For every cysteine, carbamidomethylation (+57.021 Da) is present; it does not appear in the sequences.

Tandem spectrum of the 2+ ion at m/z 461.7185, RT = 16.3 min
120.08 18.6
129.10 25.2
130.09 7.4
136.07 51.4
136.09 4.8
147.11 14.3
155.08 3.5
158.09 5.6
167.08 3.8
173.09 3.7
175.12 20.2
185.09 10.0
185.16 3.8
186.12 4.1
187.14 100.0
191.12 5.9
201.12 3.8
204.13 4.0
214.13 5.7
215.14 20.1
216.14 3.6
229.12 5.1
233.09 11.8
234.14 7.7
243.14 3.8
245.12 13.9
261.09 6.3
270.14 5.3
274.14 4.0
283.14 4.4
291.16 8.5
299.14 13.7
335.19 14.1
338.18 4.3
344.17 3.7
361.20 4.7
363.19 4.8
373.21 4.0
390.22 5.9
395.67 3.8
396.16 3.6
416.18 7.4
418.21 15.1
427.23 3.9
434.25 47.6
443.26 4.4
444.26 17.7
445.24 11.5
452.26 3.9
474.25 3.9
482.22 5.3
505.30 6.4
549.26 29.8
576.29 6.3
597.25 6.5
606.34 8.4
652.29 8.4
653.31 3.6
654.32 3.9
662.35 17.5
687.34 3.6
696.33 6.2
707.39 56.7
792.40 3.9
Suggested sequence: EMIDATSR (90%)
Elemental formula: C36H63N11O15S | Theoretical neutral mass: 921.4226 Da | Precursor error: -0.1 ppm | Intensity explained: 15% | Backbone bonds with an ion: 4 of 7 | Taxon: Caenorhabditis elegans | Neutral mass: 921.422 Da | Stretches of unproven order: E1-M2, D4-A5, T6-S7
Explained peaks:
120.08 18.6 (n/a)
129.10 25.2 (n/a)
130.09 7.4 (n/a)
136.07 51.4 (n/a)
136.09 4.8 (n/a)
147.11 14.3 (n/a)
155.08 3.5 (n/a)
158.09 5.6 (y1-NH3)
167.08 3.8 (n/a)
173.09 3.7 (n/a)
175.12 20.2 (y1)
185.09 10.0 (n/a)
185.16 3.8 (n/a)
186.12 4.1 (n/a)
187.14 100.0 (n/a)
191.12 5.9 (n/a)
201.12 3.8 (n/a)
204.13 4.0 (n/a)
214.13 5.7 (n/a)
215.14 20.1 (n/a)
216.14 3.6 (n/a)
229.12 5.1 (n/a)
233.09 11.8 (a2)
234.14 7.7 (n/a)
243.14 3.8 (n/a)
245.12 13.9 (y2-NH3)
261.09 6.3 (b2)
270.14 5.3 (n/a)
274.14 4.0 (n/a)
283.14 4.4 (n/a)
291.16 8.5 (n/a)
299.14 13.7 (n/a)
335.19 14.1 (n/a)
338.18 4.3 (n/a)
344.17 3.7 (n/a)
361.20 4.7 (n/a)
363.19 4.8 (y3)
373.21 4.0 (n/a)
390.22 5.9 (n/a)
395.67 3.8 (n/a)
396.16 3.6 (n/a)
416.18 7.4 (n/a)
418.21 15.1 (n/a)
427.23 3.9 (n/a)
434.25 47.6 (n/a)
443.26 4.4 (n/a)
444.26 17.7 (n/a)
445.24 11.5 (n/a)
452.26 3.9 (n/a)
474.25 3.9 (n/a)
482.22 5.3 (n/a)
505.30 6.4 (n/a)
549.26 29.8 (y5)
576.29 6.3 (n/a)
597.25 6.5 (n/a)
606.34 8.4 (n/a)
652.29 8.4 (n/a)
653.31 3.6 (n/a)
654.32 3.9 (n/a)
662.35 17.5 (y6)
687.34 3.6 (n/a)
696.33 6.2 (n/a)
707.39 56.7 (n/a)
792.40 3.9 (n/a)

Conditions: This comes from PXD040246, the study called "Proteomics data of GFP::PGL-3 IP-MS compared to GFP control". organism=Caenorhabditis elegans. Conditions of this sample: material: embryos; treatment: heat stress (26 °C); extract: GFP-Trap immunoprecipitation. Proteins were proteolysed with trypsin. Setup: Orbitrap Exploris 480, HCD.